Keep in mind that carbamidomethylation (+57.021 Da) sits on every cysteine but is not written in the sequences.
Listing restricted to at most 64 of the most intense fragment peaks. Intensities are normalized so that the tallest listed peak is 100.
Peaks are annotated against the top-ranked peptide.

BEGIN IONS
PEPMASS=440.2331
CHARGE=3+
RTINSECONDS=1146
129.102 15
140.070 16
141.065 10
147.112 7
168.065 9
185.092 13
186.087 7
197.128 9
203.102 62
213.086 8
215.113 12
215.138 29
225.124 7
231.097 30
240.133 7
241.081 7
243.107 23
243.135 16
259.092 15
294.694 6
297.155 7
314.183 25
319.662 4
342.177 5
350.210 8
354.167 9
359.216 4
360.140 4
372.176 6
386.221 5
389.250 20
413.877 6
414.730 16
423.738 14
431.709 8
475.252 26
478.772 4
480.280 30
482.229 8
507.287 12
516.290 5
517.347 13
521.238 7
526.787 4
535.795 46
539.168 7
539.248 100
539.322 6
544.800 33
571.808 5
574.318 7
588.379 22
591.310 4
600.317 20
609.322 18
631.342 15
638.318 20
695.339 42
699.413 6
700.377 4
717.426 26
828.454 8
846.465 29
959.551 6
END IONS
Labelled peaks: 203.102 is a2; 535.795 is y8-H2O++; 544.800 is y8++; 231.097 is b2; 480.280 is y7++; 215.138 is int. EL-CO; 846.465 is y6; 717.426 is y5; 588.379 is y4; 600.317 is y9-H2O++; 389.250 is y2; 609.322 is y9++; 414.730 is y6-H2O++; 243.135 is int. EL; 129.102 is y1-H2O; 259.092 is int. EE; 423.738 is y6++; 517.347 is y3; 354.167 is int. EEL-H2O; 828.454 is y6-H2O; 350.210 is y5-H2O++; 213.086 is b2-H2O; 147.112 is y1; 241.081 is int. EE-H2O; 225.124 is int. EL-H2O; 959.551 is y7; 699.413 is y5-H2O; 372.176 is int. EEL; 294.694 is y4++; 360.140 is b3; 359.216 is y5++
Best match: TEELEEAKK[GG]K
Certainty: probable, 90%
Not ruled out: TEELEEAK[GG]KK (unlikely, 5%)
Positional isomers that this scan does not fully resolve.
Molecular formula: C55H95N15O22
Calculated mass: 1317.6776 Da
Intensity explained: 55%
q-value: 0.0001
Residues the ladder does not order: none
Probable co-eluting peptide: GGAGVGSM[Oxidation]TK/2 at m/z 440.71, with 186.087 is b3; 243.107 is b4; 342.177 is b5; 482.229 is y4; 539.248 is y5; 638.318 is y6; 695.339 is y7

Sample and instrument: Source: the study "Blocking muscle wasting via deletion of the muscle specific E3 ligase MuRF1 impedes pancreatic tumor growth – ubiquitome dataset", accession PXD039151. Derived from Mus musculus. Tibialis anterior muscles pooled per group (3-6 mice), proteins extracted and trypsin digested, diGly (K-ε-GG) peptides enriched with the PTMScan Ubiquitin Remnant Motif kit, LC-MS/MS on Orbitrap Fusion Lumos. Sample conditions: material: tibialis anterior muscle (pooled); extract: diGly (K-ε-GG) ubiquitin remnant peptide enrichment. The digesting enzyme was trypsin. Measured on Orbitrap Fusion Lumos (HCD).